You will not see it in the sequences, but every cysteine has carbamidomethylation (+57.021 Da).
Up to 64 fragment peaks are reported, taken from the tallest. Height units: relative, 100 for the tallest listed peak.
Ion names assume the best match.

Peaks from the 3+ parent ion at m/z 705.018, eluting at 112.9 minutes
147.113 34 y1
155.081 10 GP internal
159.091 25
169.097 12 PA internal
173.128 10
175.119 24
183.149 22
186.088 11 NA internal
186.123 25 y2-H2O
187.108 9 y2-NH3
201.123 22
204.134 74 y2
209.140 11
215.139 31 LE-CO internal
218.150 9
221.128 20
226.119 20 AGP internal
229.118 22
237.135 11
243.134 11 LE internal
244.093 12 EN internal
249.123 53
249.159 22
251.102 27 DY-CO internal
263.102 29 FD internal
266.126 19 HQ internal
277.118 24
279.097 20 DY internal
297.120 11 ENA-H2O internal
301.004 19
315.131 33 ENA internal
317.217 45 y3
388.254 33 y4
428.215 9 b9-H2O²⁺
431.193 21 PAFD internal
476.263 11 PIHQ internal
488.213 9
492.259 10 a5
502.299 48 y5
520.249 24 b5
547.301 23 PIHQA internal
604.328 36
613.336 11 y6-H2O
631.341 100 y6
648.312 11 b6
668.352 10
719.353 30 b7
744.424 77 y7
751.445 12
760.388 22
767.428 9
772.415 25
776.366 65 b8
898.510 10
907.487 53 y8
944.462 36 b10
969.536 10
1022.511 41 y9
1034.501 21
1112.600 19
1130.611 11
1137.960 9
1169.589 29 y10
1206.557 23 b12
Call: GDPIHQAGPAFDYLENALGK
Match confidence: confident
Chemical formula: C95H141N25O30; Calculated mass: 2112.0276 Da; Explained intensity: 69%; Bonds covered: 14 of 19; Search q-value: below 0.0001; Order taken from the database: G1-H5, P9-A10

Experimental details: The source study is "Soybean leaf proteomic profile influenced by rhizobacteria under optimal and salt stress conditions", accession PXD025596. The sample material stems from Glycine max. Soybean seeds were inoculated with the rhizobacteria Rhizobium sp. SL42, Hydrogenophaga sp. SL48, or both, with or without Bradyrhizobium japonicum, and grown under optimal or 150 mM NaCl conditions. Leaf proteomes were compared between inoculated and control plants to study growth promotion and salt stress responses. Digestion: trypsin. Measured on Q Exactive HF.